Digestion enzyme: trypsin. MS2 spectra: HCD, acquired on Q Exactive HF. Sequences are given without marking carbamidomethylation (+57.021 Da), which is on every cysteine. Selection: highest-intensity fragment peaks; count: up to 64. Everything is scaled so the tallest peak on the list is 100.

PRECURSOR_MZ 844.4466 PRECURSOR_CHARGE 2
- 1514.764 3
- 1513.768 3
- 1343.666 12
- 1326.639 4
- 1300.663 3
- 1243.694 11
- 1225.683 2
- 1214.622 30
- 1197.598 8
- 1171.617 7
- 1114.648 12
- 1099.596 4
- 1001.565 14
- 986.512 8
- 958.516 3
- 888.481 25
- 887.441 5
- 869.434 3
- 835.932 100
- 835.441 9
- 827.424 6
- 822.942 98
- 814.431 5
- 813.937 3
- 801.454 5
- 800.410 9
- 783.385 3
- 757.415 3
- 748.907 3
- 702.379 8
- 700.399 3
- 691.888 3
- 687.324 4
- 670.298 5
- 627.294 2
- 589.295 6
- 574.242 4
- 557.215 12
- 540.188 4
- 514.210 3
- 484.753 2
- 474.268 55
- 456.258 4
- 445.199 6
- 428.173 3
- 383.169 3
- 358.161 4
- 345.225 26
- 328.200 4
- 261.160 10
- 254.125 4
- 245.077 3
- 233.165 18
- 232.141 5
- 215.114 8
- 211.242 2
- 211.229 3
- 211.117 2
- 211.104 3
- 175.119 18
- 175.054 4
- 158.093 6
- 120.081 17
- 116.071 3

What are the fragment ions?
mz,ion
175.119,y1+
232.141,y2+
345.225,y3+
474.268,y4+
589.295,y5+
702.379,y6+
801.454,y7+
888.481,y8+
1001.565,y9+
1114.648,y10+
1243.694,y11+
700.399,y12++
757.415,y13++
175.054,b1+
445.199,b3+
574.242,b4+
687.324,b5+
800.410,b6+
887.441,b7+
986.512,b8+
1099.596,b9+
1214.622,b10+
1343.666,b11+
1513.768,b13+
158.093,y1-NH3+
215.114,y2-NH3+
328.200,y3-NH3+
456.258,y4-H2O+
1225.683,y11-H2O+
691.888,y12-NH3++
748.907,y13-NH3++
428.173,b3-NH3+
557.215,b4-NH3+
670.298,b5-NH3+
783.385,b6-NH3+
869.434,b7-H2O+
484.753,b8-H2O++
1197.598,b10-NH3+
1326.639,b11-NH3+
958.516,a8+
835.441,parent-H2O++
835.932,parent-NH3++
245.077,int(DE)
358.161,int(IDE)
1514.764,b13+ isotope

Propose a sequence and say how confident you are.
[Carbamyl]-MNRELISVIDEIGR
Estimated confidence: 90%